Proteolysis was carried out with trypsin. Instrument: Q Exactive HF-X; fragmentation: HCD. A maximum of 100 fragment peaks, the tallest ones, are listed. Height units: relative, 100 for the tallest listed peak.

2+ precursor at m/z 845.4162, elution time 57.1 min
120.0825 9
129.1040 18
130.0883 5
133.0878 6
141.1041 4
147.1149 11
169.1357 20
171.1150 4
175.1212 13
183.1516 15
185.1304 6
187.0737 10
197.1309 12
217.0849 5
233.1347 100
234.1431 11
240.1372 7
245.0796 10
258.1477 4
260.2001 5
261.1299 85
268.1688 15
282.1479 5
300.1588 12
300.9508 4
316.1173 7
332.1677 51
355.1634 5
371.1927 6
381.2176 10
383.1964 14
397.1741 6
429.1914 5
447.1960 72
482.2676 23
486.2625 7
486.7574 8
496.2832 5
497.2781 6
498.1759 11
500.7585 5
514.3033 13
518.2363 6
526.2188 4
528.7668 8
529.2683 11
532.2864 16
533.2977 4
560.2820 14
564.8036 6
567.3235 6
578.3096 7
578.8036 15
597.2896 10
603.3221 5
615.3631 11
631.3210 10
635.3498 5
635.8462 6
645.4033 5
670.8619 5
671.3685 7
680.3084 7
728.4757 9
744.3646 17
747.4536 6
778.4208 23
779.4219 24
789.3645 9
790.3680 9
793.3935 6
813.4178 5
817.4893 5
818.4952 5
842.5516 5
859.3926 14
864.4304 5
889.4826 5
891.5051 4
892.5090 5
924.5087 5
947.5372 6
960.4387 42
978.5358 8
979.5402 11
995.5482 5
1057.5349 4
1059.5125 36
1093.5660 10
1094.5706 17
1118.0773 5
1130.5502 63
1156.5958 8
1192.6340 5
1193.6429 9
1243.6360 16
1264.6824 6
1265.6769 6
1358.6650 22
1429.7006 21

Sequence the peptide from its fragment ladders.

At charge 2+, a precursor m/z of 845.4162 gives a neutral mass of 1688.818 Da.

y series, C-terminal residue first, counted from water plus a proton (19.018):
y1 147.1149: +128.0971 = K
y3 381.2176: +234.1027 = a gap that may be A + Y, or F + S, or H + P (this step gives no order)
y4 482.2676: +101.0500 = T
y5 597.2896: +115.0220 = D
y6 744.3646: +147.0750 = F
y7 859.3926: +115.0280 = D
y8 960.4387: +101.0461 = T
y9 1059.5125: +99.0738 = V
y10 1130.5502: +71.0377 = A
y11 1243.6360: +113.0858 = L/I
y12 1358.6650: +115.0290 = D
y13 1429.7006: +71.0356 = A
Spacing between the final y ion and MH+: 260.12 = a gap that may be L/I + M(+15.99), or P + Y (this step gives no order)

b ions: N-terminus first, starting mass one proton (1.007):
b2 261.1299: +260.1226 = a gap that may be L/I + M(+15.99), or P + Y (this step gives no order)
b3 332.1677: +71.0378 = A
b4 447.1960: +115.0283 = D
b5 560.2820: +113.0860 = L/I
b6 631.3210: +71.0390 = A

These singly charged ions give only part of the sequence: [gap 260.1226]ADLAVTDFDT[gap 234.1027]K. Mass does not tell L from I, so L stands for either.

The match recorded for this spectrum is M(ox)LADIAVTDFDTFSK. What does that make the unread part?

M(ox)L accounts for the 260.1226 gap (calc. 260.119).
FS accounts for the 234.1027 gap (calc. 234.100).
Its calculated mass is 1688.797 Da, and the precursor gives 1688.818.

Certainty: very high, 99%
Interpreted peaks:
a2: 233.1347
b2: 261.1299
b4: 447.1960
y10: 1130.5502
b3: 332.1677
y8: 960.4387
y9: 1059.5125
y4: 482.2676
y12: 1358.6650
y13: 1429.7006
y1-H2O: 129.1040
y6: 744.3646
y11: 1243.6360
a5: 532.2864
b3-CH4SO: 268.1688
b4-CH4SO: 383.1964
b5: 560.2820
y7: 859.3926
int. LAD: 300.1588
b2-CH4SO: 197.1309
y1: 147.1149
b6: 631.3210
int. AD: 187.0737
y3: 381.2176
y5: 597.2896
imm F: 120.0825
int. LA: 185.1304
b6-CH4SO: 567.3235
int. TD: 217.0849
b5-CH4SO: 496.2832
p-CH4SO++: 813.4178
y1-NH3: 130.0883
a6: 603.3221
int. AV: 171.1150